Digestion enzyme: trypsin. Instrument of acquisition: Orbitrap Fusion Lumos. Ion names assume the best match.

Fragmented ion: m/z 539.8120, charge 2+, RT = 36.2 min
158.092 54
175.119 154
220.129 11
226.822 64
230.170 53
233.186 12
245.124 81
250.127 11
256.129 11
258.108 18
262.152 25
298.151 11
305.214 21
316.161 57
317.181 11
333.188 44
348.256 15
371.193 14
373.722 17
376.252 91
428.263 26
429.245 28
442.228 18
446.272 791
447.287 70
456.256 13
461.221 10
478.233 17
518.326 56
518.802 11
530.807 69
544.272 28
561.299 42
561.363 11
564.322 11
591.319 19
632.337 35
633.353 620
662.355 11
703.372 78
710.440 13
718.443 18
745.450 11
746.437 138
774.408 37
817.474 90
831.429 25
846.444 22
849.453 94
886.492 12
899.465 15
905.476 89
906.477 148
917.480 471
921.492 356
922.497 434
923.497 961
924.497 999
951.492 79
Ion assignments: 175.119: y1 +R, 262.152: y2 +S, 333.188: y3 +A, 446.272: y4 +I, 561.299: y5 +D, 632.337: y6 +A, 703.372: y7 +A, 376.252: b1 +[TMTpro]-A, 447.287: b2 +A, 518.326: b3 +A, 633.353: b4 +D, 746.437: b5 +I, 817.474: b6 +A, 158.092: y1-NH3, 245.124: y2-NH3, 316.161: y3-NH3, 428.263: y4-H2O, 429.245: y4-NH3, 544.272: y5-NH3, 886.492: b7-H2O, 348.256: a1, 718.443: a5, 530.807: prec-H2O++, 258.108: internal AAD, 371.193: internal AADI, 305.214: intact tag
Proposed sequence: [TMTpro]-AAADIASR
Conf.: very high
Runners-up: nothing close
Formula: C39[13C]7H80N12[15N]2O15; Theoretical neutral mass: 1077.6103 Da; Matched intensity: 40%; Bond coverage: 7 of 7; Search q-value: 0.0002; Measured neutral mass: 1077.609 Da